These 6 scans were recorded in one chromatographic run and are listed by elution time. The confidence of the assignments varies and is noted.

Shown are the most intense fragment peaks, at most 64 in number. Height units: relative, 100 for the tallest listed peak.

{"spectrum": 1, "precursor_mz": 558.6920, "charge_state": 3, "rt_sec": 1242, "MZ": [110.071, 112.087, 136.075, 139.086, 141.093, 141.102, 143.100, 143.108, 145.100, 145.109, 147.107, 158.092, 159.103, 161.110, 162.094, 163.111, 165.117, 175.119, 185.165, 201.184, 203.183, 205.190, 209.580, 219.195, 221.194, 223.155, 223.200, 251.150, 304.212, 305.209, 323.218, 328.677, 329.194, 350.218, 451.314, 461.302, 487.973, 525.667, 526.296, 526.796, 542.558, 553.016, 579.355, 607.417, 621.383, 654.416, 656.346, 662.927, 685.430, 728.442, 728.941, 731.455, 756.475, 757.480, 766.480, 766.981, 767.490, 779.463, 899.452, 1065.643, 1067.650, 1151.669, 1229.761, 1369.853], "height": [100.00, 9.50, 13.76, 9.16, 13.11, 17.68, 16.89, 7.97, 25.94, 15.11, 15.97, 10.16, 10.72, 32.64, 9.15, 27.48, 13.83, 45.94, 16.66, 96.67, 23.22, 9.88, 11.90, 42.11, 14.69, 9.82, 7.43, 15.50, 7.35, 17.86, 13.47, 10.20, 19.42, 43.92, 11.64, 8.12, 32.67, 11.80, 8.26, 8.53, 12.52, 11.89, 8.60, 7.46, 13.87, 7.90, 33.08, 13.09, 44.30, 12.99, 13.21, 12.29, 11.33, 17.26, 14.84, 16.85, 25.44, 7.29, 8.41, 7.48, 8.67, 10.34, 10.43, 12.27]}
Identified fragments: 110.071 [imm H]; 112.087 [imm R-NH3]; 185.165 [a2]; 304.212 [y2(2+)]; 305.209 [tag ion]; 350.218 [b3]; 451.314 [y1]; 487.973 [y7(3+)]; 525.667 [y8(3+)]; 553.016 [precursor-NH3(3+)]; 607.417 [y2]; 654.416 [y6-NH3(2+)]; 662.927 [y6(2+)]; 731.455 [y7(2+)]; 779.463 [y4]; 1067.650 [b7]
Peptide candidates:
  VLHLK[iTRAQ8plex]GDRK[iTRAQ8plex] (likely)
Measured neutral mass: 1673.054 Da

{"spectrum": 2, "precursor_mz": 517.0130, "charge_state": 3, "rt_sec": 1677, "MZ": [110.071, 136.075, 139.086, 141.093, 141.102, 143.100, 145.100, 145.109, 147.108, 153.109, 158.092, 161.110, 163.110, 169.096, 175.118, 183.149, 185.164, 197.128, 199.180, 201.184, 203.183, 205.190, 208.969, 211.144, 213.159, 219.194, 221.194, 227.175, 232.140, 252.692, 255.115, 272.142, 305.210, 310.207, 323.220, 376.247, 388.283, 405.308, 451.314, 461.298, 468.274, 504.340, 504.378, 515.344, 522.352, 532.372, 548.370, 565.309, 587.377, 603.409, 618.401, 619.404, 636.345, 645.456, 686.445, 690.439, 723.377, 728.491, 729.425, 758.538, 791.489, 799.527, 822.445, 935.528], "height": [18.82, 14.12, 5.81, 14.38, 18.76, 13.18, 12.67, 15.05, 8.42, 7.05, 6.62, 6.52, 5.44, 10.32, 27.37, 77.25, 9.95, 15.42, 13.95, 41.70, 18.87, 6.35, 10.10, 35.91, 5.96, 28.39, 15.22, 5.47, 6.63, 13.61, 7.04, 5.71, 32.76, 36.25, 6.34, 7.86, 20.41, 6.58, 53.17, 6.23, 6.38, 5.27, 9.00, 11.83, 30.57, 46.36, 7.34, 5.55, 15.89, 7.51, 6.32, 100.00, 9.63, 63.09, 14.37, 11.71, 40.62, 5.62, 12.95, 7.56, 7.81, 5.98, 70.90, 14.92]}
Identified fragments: 305.210 [tag ion]; 310.207 [y3(2+)]; 405.308 [a1]; 451.314 [y1]; 504.340 [y2-H2O]; 504.378 [a2]; 515.344 [b2-NH3]; 522.352 [y2]; 532.372 [b2]; 619.404 [y3]; 645.456 [b3]; 690.439 [y4]; 758.538 [b4]; 791.489 [y5]
Peptide candidates:
  K[iTRAQ8plex]VIITAPAK[iTRAQ8plex] (very likely)
Elemental formula: C58[13C]14H129N17[15N]2O17 | Measured neutral mass: 1548.017 Da

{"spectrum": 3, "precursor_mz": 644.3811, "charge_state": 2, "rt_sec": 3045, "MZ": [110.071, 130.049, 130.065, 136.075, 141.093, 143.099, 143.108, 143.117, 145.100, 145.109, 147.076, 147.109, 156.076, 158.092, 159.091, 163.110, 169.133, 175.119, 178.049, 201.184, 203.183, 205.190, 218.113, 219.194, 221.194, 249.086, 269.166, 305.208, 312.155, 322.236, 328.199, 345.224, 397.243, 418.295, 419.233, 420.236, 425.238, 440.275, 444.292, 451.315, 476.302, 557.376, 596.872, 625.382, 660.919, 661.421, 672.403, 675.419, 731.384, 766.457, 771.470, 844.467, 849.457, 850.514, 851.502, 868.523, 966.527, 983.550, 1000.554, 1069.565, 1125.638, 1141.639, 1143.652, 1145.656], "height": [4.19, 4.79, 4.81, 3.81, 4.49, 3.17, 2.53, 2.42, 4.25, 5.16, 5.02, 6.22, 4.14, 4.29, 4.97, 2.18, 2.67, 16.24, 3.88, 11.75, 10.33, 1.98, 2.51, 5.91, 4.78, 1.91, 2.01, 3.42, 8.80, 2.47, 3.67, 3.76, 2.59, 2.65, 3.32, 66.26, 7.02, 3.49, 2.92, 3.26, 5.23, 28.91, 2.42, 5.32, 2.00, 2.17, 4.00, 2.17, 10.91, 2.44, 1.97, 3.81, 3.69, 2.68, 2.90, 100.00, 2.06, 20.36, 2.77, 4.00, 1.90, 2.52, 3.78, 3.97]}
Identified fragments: 158.092 [y1-NH3]; 175.119 [y1]; 312.155 [int(PVD)]; 328.199 [y3-NH3]; 345.224 [y3]; 420.236 [b1]; 425.238 [int(PVDL)]; 444.292 [y4]; 557.376 [y5]; 672.403 [y6]; 731.384 [b4]; 771.470 [y7]; 844.467 [b5]; 850.514 [y8-H2O]; 851.502 [y8-NH3]; 868.523 [y8]; 1000.554 [b7]
Peptide candidates:
  [iTRAQ8plex]-DPVDLVGIR (near certain)
Elemental formula: C50[13C]7H98N15[15N]O17 | Measured neutral mass: 1286.748 Da

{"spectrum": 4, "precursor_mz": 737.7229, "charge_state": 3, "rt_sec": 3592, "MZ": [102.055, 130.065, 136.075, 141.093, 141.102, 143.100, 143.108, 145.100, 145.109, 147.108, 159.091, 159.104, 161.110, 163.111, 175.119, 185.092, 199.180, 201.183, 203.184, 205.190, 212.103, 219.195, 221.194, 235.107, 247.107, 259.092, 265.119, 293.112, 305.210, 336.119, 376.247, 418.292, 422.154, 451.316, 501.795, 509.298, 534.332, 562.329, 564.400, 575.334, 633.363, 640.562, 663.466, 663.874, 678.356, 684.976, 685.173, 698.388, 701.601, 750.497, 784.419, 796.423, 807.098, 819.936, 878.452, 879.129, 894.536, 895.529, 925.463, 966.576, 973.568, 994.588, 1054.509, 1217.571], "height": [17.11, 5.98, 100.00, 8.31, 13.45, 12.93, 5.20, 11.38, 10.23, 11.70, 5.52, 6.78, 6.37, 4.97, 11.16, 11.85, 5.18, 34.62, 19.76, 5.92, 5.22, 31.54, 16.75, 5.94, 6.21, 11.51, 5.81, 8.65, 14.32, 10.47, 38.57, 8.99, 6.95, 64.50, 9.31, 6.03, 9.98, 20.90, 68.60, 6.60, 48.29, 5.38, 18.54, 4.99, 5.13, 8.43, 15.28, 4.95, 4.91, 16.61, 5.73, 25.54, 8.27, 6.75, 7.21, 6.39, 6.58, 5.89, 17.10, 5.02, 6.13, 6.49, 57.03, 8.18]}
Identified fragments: 102.055 [imm E]; 136.075 [imm Y]; 159.091 [imm W]; 235.107 [int(AY)]; 259.092 [int(EE)]; 265.119 [int(YE-CO)]; 293.112 [int(YE)]; 305.210 [tag ion]; 336.119 [int(YGD)]; 376.247 [b1]; 422.154 [int(YEE)]; 451.316 [y1]; 534.332 [a2]; 562.329 [b2]; 564.400 [y2]; 633.363 [b3]; 663.466 [y3]; 750.497 [y4]; 796.423 [b4]; 925.463 [b5]; 1054.509 [b6]; 1217.571 [b7]
Peptide candidates:
  [iTRAQ8plex]-AWAYEEYGDASVLK[iTRAQ8plex] isolated at M+1 (near certain)
Elemental formula: C88[13C]14H152N22[15N]2O30 | Measured neutral mass: 2210.147 Da (M+1 peak)

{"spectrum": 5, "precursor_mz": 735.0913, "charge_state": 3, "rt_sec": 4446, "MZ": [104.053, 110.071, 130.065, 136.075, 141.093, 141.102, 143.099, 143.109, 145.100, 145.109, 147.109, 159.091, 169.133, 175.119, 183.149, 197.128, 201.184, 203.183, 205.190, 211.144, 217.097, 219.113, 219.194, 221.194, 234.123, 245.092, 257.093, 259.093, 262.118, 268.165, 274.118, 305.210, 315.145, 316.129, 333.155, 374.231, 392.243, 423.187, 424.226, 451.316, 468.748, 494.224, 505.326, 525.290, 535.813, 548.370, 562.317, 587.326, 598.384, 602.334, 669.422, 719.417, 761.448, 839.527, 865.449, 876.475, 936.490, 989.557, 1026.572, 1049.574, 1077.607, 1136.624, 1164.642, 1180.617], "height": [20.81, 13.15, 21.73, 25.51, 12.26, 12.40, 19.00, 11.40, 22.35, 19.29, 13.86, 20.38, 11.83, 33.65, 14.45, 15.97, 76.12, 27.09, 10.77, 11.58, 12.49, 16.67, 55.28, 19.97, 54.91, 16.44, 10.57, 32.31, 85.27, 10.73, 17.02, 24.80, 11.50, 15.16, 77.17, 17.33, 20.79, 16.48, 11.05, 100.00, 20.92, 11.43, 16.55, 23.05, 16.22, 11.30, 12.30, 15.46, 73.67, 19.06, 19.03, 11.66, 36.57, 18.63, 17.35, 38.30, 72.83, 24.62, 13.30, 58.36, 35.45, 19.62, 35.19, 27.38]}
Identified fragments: 104.053 [imm M]; 305.210 [tag ion]; 451.316 [y1]; 505.326 [b2]; 598.384 [y2]; 669.422 [y3]; 839.527 [y5]; 865.449 [b6]; 936.490 [b7]; 1049.574 [b8]; 1180.617 [b9]
Peptide candidates:
  [iTRAQ8plex]-TVGSSEAIMLAGLAFK[iTRAQ8plex] (near certain)
Elemental formula: C85[13C]14H167N23[15N]2O28S | Measured neutral mass: 2202.252 Da

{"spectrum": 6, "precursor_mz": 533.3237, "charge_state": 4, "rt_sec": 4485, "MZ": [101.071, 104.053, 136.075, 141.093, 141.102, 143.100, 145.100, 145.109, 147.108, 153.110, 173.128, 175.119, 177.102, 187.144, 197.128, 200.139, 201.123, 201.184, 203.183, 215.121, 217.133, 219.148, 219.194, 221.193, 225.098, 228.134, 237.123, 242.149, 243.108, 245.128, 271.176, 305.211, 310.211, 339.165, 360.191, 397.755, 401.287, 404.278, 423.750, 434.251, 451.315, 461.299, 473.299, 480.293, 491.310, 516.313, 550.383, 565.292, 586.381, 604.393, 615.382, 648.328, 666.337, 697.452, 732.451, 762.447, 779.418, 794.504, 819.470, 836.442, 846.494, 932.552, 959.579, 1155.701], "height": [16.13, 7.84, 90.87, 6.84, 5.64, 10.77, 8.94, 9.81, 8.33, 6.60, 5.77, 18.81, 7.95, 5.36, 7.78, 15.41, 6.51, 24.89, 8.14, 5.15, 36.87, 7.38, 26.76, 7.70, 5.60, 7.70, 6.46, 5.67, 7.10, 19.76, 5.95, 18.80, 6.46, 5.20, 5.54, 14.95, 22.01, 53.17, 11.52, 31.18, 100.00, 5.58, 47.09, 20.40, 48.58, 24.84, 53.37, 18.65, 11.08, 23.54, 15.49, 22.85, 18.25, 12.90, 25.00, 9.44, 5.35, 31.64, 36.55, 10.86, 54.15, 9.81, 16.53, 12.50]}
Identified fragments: 101.071 [imm Q]; 136.075 [imm Y]; 173.128 [int(SL-CO)]; 200.139 [int(NL-CO)]; 201.123 [int(SL)]; 217.133 [int(PF-CO)]; 228.134 [int(NL)]; 242.149 [int(LQ)]; 243.108 [int(QN)]; 245.128 [int(PF)]; 305.211 [tag ion]; 397.755 [y4(2+)]; 404.278 [b1]; 451.315 [y1]; 473.299 [b2-H2O]; 491.310 [b2]; 550.383 [y2]; 586.381 [b3-H2O]; 604.393 [b3]; 697.452 [y3]; 732.451 [b4]; 794.504 [y4]; 846.494 [b5]; 959.579 [b6]; 1155.701 [b8-H2O]
Peptide candidates:
  [iTRAQ8plex]-VSLQNLLTYPFVK[iTRAQ8plex] (near certain)
Elemental formula: C87[13C]14H164N22[15N]2O25 | Measured neutral mass: 2129.266 Da

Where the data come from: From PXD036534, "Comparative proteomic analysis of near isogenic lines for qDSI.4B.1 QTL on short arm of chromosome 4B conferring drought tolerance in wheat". Species: Triticum aestivum. Near-isogenic wheat lines differing at the drought tolerance QTL qDSI.4B.1 on chromosome 4BS (tolerant versus susceptible isolines) were grown under well-watered or drought stress conditions, and flag leaves were sampled 7 days after anthesis. Leaf proteomes were compared by iTRAQ 8-plex labelling to find proteins behind the tolerance, with three biological replicates. The sample: strain: near-isogenic line pair qDSI.4B.1-8; material: flag leaf; time: 7 days after anthesis; fraction: 8. The protease here was trypsin. Spectrometer: Q Exactive HF.